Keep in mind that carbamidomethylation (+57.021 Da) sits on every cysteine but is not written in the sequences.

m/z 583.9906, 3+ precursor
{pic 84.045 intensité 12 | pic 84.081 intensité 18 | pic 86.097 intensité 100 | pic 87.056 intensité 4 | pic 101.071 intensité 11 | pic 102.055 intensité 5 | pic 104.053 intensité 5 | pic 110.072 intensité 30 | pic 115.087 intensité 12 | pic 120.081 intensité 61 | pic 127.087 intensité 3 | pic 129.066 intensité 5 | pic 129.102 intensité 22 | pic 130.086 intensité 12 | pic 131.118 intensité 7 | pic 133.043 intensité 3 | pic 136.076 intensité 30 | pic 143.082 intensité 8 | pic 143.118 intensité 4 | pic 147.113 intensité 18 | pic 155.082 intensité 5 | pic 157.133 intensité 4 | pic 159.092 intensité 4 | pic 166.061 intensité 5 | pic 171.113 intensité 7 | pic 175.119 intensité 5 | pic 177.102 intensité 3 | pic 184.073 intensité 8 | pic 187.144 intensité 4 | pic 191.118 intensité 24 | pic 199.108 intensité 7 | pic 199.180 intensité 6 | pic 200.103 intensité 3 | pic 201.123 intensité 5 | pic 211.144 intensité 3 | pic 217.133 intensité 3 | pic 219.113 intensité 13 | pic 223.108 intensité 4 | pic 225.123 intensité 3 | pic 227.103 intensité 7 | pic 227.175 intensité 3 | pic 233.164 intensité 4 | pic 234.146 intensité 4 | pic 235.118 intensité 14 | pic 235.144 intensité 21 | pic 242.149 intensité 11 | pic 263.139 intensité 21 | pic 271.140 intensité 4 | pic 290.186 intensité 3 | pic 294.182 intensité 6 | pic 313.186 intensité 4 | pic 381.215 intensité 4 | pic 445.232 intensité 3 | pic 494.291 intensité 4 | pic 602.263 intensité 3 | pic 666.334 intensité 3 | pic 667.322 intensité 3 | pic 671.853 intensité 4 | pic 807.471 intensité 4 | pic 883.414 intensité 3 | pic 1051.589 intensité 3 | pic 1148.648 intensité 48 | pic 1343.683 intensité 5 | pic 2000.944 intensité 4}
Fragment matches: 147.11 (y1 +K); 187.14 (y3(2+) +LL); 807.47 (y7); 1051.59 (y9 +PF); 1148.65 (y10 +P); 263.14 (b2 +VY); 129.10 (y1-H2O); 130.09 (y1-NH3); 235.14 (a2); 199.11 (internal-PE-CO); 199.18 (internal-LL-CO); 211.14 (internal-LP); 227.10 (internal-PE); 227.18 (internal-LL); 235.12 (internal-PH); 84.05 (immonium E-H2O); 84.08 (immonium K-NH3); 86.10 (immonium L/I); 102.06 (immonium E); 110.07 (immonium H); 120.08 (immonium F); 136.08 (immonium Y)
Likeliest peptide: VYLPEPPFPHAELLK (90%)
Mods: none
Elemental formula: C86H128N18O21
Calculated monoisotopic mass: 1748.9501 Da
Matched intensity: 66%
Backbone bonds with an ion: 6 of 14
Protein: Integrator complex subunit 9 homolog (ints9, A7SBF0)
Protein's organism: Nematostella vectensis
Observed mass: 1748.950 Da
Order not fixed by the main ion series: V1-Y2, L3-E5, P7-F8, P9-E12

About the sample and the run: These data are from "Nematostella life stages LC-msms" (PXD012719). The sample under study is from Nematostella vectensis. Proteins were digested with trypsin. Data acquired on Q Exactive. Fragment m/z values are singly charged equivalents where a charge could be assigned, and as recorded otherwise.